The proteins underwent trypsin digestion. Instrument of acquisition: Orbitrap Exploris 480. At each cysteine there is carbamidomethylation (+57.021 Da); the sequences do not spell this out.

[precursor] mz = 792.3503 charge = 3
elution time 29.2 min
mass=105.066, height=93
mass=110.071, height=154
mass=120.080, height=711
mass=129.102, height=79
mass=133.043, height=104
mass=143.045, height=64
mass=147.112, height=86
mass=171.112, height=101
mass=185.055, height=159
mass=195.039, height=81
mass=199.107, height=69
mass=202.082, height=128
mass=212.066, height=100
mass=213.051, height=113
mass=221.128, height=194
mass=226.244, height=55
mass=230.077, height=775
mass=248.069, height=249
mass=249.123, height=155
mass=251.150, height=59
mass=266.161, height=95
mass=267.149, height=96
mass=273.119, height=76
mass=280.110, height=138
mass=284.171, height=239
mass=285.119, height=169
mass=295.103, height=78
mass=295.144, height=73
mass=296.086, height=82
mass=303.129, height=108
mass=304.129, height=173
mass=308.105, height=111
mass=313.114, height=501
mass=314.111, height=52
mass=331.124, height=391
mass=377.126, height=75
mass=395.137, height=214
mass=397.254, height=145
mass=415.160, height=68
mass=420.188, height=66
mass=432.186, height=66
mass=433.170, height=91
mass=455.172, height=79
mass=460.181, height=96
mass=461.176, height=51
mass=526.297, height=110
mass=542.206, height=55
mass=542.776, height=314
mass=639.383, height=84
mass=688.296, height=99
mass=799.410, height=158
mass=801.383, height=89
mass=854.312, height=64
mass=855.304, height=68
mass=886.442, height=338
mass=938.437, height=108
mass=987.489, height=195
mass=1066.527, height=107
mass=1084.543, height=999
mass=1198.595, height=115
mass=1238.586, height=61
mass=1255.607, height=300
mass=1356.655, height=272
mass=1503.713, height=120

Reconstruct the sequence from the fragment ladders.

The 3+ precursor at m/z 792.3503 corresponds to a neutral mass of 2374.029 Da.

y ladder from the C-terminus, baseline water + proton = 19.018:
y1 147.112: +128.094 = K
y2 284.171: +137.059 = H
y3 397.254: +113.083 = L/I
y4 526.297: +129.043 = E
y5 639.383: +113.086 = L/I
y6 799.410: +160.027 = C(+57.02)
y7 886.442: +87.032 = S
y8 987.489: +101.047 = T
y9 1084.543: +97.054 = P
y10 1198.595: +114.052 = N
y11 1255.607: +57.012 = G
y12 1356.655: +101.048 = T
y13 1503.713: +147.058 = F
From the final y ion to the full peptide (MH+): 871.32 = unidentified residues

b ladder, starting at 1.007 for a proton, read from the N-terminus:
b2 230.077: +229.070 = possibly D + N
b3 331.124: +101.047 = T

From b 331.124, y 1503.713 and the neutral mass: 541.21 = unidentified residues

These singly charged ions give only part of the sequence: {229.070}T{541.21}FTGNPTSCLELHK. L is written for L/I.

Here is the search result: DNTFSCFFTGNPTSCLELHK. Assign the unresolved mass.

Gap 229.070 -> DN (229.070)
Gap 541.21 -> FSC(+57.02)F (541.200)
The peptide's calculated mass is 2374.036 Da.

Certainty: firm, 99%
Fragment matches:
| m/z | ion |
|---|---|
| 147.112 | y1 +K |
| 284.171 | y2 +H |
| 397.254 | y3 +L |
| 526.297 | y4 +E |
| 639.383 | y5 +L |
| 799.410 | y6 +C |
| 886.442 | y7 +S |
| 987.489 | y8 +T |
| 1084.543 | y9 +P |
| 542.776 | y9^2 |
| 1198.595 | y10 +N |
| 1255.607 | y11 +G |
| 1356.655 | y12 +T |
| 1503.713 | y13 +F |
| 230.077 | b2 +DN |
| 331.124 | b3 +T |
| 129.102 | y1-18 |
| 266.161 | y2-18 |
| 1066.527 | y9-18 |
| 1238.586 | y11-17 |
| 212.066 | b2-18 |
| 213.051 | b2-17 |
| 313.114 | b3-18 |
| 460.181 | b4-18 |
| 854.312 | b7-18 |
| 202.082 | a2 |
| 303.129 | a3 |
| 171.112 | internal-PT-28 |
| 199.107 | internal-PT |
| 221.128 | internal-TF-28 |
| 248.069 | internal-SC |
| 249.123 | internal-TF |
| 251.150 | internal-LH |
| 267.149 | internal-FF-28 |
| 273.119 | internal-TGN |
| 280.110 | internal-CF-28 |
| 295.144 | internal-FF |
| 308.105 | internal-CF |
| 377.126 | internal-FSC-18 |
| 395.137 | internal-FSC |
| 420.188 | internal-FTGN |
| 455.172 | internal-CFF |
| 542.206 | internal-FSCF |
| 688.296 | internal-PTSCLE |
| 110.071 | imm(H) |
| 120.080 | imm(F) |
| 133.043 | imm(C(cam)) |